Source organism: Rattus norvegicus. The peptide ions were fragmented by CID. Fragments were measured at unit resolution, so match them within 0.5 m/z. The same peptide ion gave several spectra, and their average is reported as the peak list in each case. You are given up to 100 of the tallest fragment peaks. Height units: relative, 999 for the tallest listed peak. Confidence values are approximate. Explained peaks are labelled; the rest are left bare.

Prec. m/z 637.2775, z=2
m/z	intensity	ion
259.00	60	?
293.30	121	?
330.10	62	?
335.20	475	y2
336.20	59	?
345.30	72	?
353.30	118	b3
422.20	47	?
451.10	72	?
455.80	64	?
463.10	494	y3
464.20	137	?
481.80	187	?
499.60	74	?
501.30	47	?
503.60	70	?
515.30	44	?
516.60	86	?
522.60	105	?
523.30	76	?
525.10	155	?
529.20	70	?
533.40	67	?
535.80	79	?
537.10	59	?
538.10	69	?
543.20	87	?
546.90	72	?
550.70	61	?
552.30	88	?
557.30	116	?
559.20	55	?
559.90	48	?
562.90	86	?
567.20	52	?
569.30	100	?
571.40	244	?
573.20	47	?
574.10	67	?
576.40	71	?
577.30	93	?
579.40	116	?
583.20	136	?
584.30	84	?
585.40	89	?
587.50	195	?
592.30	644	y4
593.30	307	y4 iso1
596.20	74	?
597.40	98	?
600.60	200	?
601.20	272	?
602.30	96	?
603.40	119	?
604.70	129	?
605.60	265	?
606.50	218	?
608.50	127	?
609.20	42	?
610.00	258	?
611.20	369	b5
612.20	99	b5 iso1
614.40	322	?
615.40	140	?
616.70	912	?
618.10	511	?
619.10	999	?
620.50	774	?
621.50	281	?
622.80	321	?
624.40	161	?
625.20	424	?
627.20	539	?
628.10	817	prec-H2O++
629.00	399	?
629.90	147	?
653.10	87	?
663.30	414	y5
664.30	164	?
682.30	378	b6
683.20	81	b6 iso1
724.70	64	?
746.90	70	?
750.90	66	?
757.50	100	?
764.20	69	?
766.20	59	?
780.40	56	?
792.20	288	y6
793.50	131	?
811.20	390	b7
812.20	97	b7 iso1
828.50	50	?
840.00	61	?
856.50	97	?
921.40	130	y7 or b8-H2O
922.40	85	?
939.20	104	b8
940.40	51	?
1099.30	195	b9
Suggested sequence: Q(pyro)LQEEAEQC(cam)R
Est. probability: 99%
Formula: C50H80N16O21S; Calculated mass: 1272.5405 Da; Share of listed intensity explained: 30%